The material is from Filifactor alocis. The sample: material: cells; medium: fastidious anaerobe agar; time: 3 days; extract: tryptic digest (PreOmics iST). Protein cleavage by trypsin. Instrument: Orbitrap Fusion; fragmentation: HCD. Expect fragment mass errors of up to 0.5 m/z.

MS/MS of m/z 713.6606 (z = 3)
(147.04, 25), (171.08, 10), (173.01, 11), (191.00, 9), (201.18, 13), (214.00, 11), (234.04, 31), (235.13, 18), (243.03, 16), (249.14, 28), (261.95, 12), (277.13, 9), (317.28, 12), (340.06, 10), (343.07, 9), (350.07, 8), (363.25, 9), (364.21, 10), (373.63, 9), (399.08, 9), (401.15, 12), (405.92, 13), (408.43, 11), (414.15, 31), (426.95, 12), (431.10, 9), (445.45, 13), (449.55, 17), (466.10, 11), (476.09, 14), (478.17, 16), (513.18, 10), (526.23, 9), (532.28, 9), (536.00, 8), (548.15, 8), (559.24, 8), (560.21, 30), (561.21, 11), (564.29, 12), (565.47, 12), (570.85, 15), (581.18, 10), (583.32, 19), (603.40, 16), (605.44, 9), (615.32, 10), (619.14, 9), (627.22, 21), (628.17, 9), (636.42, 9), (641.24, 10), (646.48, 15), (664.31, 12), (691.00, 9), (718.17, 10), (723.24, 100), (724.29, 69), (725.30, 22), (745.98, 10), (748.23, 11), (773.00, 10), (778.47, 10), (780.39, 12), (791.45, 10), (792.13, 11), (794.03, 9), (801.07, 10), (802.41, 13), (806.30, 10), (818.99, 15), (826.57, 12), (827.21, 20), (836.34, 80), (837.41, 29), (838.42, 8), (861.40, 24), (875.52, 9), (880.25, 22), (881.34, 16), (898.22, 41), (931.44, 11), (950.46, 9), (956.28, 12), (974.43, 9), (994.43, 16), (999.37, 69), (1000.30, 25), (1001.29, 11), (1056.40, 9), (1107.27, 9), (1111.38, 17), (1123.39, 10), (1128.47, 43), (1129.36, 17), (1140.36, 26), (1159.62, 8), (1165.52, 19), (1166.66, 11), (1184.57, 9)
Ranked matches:
1. NFTDSM[+15.9949]DALEYLYDQAVK (confidence 0.99)
Modifications: oxidation on M6
Elemental formula: C94H139N21O34S
Theoretical neutral mass: 2137.9514 Da
Cleavages seen: 10 of 17
Stretches of unproven order: N1-F2, T3-D4, S5-D7, D14-V17
Fragment assignments: 147.04 -> y1 | 234.04 -> a2 | 261.95 -> b2 | 414.15 -> b7++ | 478.17 -> b4 | 548.15 -> b5-NH3 | 560.21 -> y5 | 561.21 -> y5 iso1 | 570.85 -> b10++ | 723.24 -> y6 | 827.21 -> b7 | 836.34 -> y7 | 837.41 -> y7 iso1 | 880.25 -> b8-H2O | 898.22 -> b8 | 999.37 -> y8 | 1000.30 -> y8 iso1 | 1128.47 -> y9 | 1129.36 -> y9 iso1 | 1140.36 -> b10